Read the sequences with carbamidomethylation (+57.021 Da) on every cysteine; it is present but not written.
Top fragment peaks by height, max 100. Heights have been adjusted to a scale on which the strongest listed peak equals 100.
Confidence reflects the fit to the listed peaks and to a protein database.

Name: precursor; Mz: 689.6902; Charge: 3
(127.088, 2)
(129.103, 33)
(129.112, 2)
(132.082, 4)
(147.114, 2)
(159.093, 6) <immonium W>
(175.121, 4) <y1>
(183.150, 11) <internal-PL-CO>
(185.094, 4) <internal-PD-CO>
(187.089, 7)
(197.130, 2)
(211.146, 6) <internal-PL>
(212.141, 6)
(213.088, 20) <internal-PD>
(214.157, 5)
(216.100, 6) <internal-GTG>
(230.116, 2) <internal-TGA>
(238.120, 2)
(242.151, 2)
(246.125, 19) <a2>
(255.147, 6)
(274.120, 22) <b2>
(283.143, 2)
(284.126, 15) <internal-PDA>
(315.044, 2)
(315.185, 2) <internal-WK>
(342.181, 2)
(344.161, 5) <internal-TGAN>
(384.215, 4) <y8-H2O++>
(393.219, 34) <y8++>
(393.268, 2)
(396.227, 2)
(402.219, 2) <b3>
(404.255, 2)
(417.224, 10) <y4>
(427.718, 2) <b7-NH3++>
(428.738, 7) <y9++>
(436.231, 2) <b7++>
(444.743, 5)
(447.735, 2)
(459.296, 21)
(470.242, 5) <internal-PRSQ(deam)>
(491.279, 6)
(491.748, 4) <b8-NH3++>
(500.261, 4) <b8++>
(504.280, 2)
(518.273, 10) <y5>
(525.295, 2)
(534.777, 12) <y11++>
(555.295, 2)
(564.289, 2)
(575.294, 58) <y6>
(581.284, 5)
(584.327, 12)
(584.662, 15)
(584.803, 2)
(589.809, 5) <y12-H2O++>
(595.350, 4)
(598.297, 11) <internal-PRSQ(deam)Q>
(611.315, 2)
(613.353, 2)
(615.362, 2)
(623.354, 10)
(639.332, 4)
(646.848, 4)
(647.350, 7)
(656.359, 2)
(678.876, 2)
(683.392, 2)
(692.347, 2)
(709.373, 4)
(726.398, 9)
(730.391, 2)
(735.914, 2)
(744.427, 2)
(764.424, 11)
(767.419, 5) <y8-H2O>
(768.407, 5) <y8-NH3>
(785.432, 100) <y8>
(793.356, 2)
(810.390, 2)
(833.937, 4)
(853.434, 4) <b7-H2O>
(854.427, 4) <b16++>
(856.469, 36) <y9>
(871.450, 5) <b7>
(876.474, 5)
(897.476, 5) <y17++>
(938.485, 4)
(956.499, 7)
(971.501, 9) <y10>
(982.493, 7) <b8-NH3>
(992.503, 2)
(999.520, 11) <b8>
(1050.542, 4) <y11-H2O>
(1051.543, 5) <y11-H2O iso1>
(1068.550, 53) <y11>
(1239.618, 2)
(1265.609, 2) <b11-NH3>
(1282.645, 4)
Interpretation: SWKPRSQ(deam)QPDAPLGTGANR
Reliability: 90%
Also possible: SWKPR(cit)SQQPDAPLGTGANR, probability 5%
Same sequence; the site is what is uncertain.
Formula: C88H139N29O29; Error: +9.4 ppm; Protein's organism: Homo sapiens; Measured neutral mass: 2066.049 Da; Residues the ladder does not order: S1-W2, P4-Q7, P12-L13, A17-N18

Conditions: Species of origin: Homo sapiens. Precursor fragmentation: HCD.